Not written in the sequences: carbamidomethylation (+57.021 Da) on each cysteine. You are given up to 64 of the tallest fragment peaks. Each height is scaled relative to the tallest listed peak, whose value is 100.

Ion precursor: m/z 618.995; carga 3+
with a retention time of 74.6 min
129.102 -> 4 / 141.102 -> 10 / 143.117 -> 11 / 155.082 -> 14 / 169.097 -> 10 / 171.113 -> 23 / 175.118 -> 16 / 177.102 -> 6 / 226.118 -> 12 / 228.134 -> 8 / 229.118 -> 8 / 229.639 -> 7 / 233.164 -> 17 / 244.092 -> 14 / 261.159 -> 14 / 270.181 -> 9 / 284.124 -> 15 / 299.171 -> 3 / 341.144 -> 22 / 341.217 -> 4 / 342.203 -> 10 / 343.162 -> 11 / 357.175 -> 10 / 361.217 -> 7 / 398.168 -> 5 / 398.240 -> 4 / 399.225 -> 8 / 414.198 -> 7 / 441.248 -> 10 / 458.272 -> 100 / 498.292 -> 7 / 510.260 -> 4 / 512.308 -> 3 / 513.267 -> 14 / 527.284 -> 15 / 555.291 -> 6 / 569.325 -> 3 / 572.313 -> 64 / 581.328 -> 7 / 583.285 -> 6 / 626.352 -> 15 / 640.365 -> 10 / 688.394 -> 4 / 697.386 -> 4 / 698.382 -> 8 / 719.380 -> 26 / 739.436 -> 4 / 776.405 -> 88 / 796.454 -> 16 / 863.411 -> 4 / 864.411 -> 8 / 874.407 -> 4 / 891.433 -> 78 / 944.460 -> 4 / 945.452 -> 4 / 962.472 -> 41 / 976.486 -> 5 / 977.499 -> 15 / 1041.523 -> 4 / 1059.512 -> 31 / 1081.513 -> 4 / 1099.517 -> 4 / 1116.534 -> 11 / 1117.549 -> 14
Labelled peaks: int(PA-CO) 141.102; a2 143.117; int(GP) 155.082; int(PA) 169.097; b2 171.113; y1 175.118; int(GPA) 226.118; int(VQ) 228.134; int(DL) 229.118; y4^2 229.639; int(QD) 244.092; b3 270.181; int(PAD) 284.124; int(AVQ) 299.171; int(GPAD) 341.144; int(DLL) 342.203; int(VQD) 343.162; int(QDL) 357.175; y3 361.217; b4 398.240; int(DLLG) 399.225; int(AVQD) 414.198; y4-NH3 441.248; y4 458.272; b5 513.267; y5-NH3 555.291; y5 572.313; b6 626.352; y6 719.380; b7 739.436; y7 776.405; b8 796.454; y8-NH3 874.407; y8 891.433; y9-H2O 944.460; y9-NH3 945.452; y9 962.472; y10-H2O 1041.523; y10 1059.512; y11-NH3 1099.517; y11 1116.534
Shortlist:
  VAVQDLLGPADGFNPSVR (99%)
Modified residues: none | Formula: C82H131N23O26 | Theoretical neutral mass: 1853.9636 Da | Cleavages seen: 15 of 17 | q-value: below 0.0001 | Species: Sordaria macrospora | Observed mass: 1853.963 Da

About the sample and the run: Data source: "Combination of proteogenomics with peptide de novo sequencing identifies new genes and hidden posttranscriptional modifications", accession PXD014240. The sample was sourced from Sordaria macrospora. Conditions of this sample: strain: R19027 (wild type); genotype: wild type; genome: PRJNA391581; material: mycelium; time: 7 days; medium: BMM liquid medium; method: trypsin digestion, pH 8. The enzyme used for digestion was trypsin.